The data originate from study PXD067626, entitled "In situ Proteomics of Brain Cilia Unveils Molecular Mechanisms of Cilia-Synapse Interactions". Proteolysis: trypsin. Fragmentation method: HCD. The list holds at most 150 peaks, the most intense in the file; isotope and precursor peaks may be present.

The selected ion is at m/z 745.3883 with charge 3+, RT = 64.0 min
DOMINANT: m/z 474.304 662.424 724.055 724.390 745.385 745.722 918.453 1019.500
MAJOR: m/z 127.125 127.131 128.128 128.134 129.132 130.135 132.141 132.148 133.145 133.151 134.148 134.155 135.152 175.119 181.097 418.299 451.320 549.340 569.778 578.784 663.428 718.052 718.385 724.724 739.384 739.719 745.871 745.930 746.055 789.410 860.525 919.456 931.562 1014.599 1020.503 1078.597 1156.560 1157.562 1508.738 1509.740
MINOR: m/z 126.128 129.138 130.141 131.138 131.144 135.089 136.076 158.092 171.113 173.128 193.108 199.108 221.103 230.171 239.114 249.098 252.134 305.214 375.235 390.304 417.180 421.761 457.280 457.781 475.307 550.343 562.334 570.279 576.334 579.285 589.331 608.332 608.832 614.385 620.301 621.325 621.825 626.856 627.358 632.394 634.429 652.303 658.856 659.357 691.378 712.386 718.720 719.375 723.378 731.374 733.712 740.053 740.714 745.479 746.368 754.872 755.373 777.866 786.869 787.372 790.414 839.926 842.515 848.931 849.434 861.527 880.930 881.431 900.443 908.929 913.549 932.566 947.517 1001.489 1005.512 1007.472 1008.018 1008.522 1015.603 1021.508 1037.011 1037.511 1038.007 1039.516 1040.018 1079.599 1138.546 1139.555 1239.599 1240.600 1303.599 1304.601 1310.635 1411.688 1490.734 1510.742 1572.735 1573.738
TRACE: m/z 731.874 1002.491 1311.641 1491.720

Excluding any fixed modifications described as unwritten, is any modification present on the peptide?
Yes, this peptide has a TMTpro tag on the N-terminus and oxidation on M7.

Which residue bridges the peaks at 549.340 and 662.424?
gap=113.084; residue=leucine or isoleucine (L/I); residue mass=113.084

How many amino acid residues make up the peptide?
The peptide is 17 residues long.

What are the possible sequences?
[TMTpro]-IMLPTAM[Oxidation]HTEAEDVSLR, confident

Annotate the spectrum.
  724.390 precursor-CH4SO^3 isotope
  662.424 b_3
  745.722 precursor^3 isotope
  1019.500 y_9
  724.055 precursor-CH4SO^3
  918.453 y_8
  745.385 precursor^3
  474.304 y_4
  549.340 b_2
  1020.503 y_9 isotope
  1156.560 y_10
  789.410 y_7
  739.719 precursor-NH3^3
  418.299 b_1
  135.152 tag reporter
  724.724 precursor-CH4SO^3 2nd isotope
  663.428 b_3 isotope
  931.562 b_6
  134.155 tag reporter
  919.456 y_8 isotope
  175.119 y_1
  1157.562 y_10 isotope
  128.128 tag reporter
  129.132 tag reporter
  578.784 y_10^2
  133.151 tag reporter
  1014.599 b_7-CH4SO
  746.055 precursor^3 2nd isotope
  134.148 tag reporter
  132.141 tag reporter
  128.134 tag reporter
  133.145 tag reporter
  132.148 tag reporter
  127.131 tag reporter
  1078.597 b_7
  569.778 y_10-H2O^2
  127.125 tag reporter
  1508.738 y_14-CH4SO
  181.097 int. PT-H2O
  1509.740 y_14-CH4SO isotope
  130.135 tag reporter
  860.525 b_5
  739.384 precursor-H2O^3
  129.138 tag reporter
  579.285 y_10^2 isotope
  457.280 y_4-NH3
  790.414 y_7 isotope
  221.103 int. HT-H2O
  130.141 tag reporter
  1239.599 y_11-CH4SO
  131.138 tag reporter
  589.331 y_5
  881.431 b_13^2 isotope
  1015.603 b_7-CH4SO isotope
  131.144 tag reporter
  475.307 y_4 isotope
  932.566 b_6 isotope
  1240.600 y_11-CH4SO isotope
  740.053 precursor-NH3^3 isotope
  900.443 y_8-H2O
  390.304 a_1
  570.279 y_10-H2O^2 isotope
  755.373 y_14-CH4SO^2 isotope
  1079.599 b_7 isotope
  375.235 y_3
  550.343 b_2 isotope
  1572.735 y_14
  1021.508 y_9 2nd isotope
  754.872 y_14-CH4SO^2
  1138.546 y_10-H2O
  1573.738 y_14 isotope
  634.429 a_3
  787.372 y_14^2 isotope
  239.114 int. HT
  305.214 intact tag
  842.515 b_5-H2O
  659.357 b_9^2 isotope
  861.527 b_5 isotope
  1001.489 y_9-H2O
  913.549 b_6-H2O
  880.930 b_13^2
  786.869 y_14^2
  158.092 y_1-NH3
  608.332 b_8^2
  658.856 b_9^2
  417.180 int. PTAM[Oxidation]
  1310.635 y_12-CH4SO
  171.113 int. PT-CO
  652.303 y_11^2
  1303.599 y_11
  199.108 int. PT
  620.301 y_11-CH4SO^2
  777.866 y_14-H2O^2
  1411.688 y_13-CH4SO
  126.128 tag reporter
  723.378 b_10^2
  1510.742 y_14-CH4SO 2nd isotope
  1304.601 y_11 isotope
  1139.555 y_10-H2O isotope
  608.832 b_8^2 isotope
  908.929 y_16^2
  1311.641 y_12-CH4SO isotope
  1002.491 y_9-H2O isotope

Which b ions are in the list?
b1, b2, b3, b5, b6, b7, b8, b9, b10 and b13.

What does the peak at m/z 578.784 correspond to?
The identity of the m/z 578.784 peak is y_10^2: the last 10 residues (HTEAEDVSLR), charge 2+.